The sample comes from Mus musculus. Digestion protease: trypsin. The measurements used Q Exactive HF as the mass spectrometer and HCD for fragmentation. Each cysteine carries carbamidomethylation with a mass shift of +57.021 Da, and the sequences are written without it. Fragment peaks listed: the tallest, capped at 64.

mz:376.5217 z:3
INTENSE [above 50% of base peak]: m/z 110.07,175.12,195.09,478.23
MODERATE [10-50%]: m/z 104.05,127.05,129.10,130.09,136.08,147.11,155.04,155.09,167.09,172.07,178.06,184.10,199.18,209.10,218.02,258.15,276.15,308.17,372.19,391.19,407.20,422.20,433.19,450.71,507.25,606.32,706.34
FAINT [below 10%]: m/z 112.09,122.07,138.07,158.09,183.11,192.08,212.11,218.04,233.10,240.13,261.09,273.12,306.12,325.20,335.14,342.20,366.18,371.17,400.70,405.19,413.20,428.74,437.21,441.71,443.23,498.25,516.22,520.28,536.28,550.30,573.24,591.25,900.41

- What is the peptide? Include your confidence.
  #1 GNAHK(succ)IMEK 99%

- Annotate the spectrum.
  imm. M: 104.05
imm. H: 110.07
y1-H2O: 129.10
y1-NH3: 130.09
y1: 147.11
b2-NH3: 155.04
b2: 172.07
y2-H2O: 258.15
y2: 276.15
y3: 407.20
internal AHK(succ): 437.21
y6(2+): 443.23
y4: 520.28
internal AHK(succ)I: 550.30
b5-NH3: 591.25

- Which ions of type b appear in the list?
  b2.

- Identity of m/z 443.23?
  What appears at m/z 443.23 is y6(2+), namely the last 6 residues (HKIMEK), charge 2+.

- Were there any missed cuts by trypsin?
  Count: 0.

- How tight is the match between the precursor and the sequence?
  Calculation gives m/z 376.5220, hence an error of -0.7 ppm.